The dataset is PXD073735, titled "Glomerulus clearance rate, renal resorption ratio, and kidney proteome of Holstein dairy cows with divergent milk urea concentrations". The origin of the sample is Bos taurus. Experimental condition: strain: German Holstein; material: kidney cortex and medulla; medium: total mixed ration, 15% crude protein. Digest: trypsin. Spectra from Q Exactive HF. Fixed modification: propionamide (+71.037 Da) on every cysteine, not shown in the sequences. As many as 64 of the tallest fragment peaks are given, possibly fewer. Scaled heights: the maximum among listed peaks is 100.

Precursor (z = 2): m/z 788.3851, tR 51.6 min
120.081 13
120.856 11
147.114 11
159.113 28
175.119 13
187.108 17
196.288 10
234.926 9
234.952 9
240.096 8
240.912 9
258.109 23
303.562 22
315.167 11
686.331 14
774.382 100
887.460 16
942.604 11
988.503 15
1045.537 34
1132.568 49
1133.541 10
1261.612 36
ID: SVQESGTLPLMEER - very strong, 99%
Modified residues: none; Theoretical neutral mass: 1574.7610 Da; Explained intensity: 73%; Backbone bonds with an ion: 7 of 13; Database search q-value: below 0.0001; From protein: Kinesin family member 13B (KIF13B, A0A3Q1NM85); Neutral mass: 1574.756 Da
Explained peaks:
774.38: y6
1132.57: y10
1261.61: y11
1045.54: y9
159.11: a2
258.11: QE internal
187.11: b2
887.46: y7
686.33: y12-H2O(2+)
175.12: y1
315.17: b3
240.10: QE-H2O internal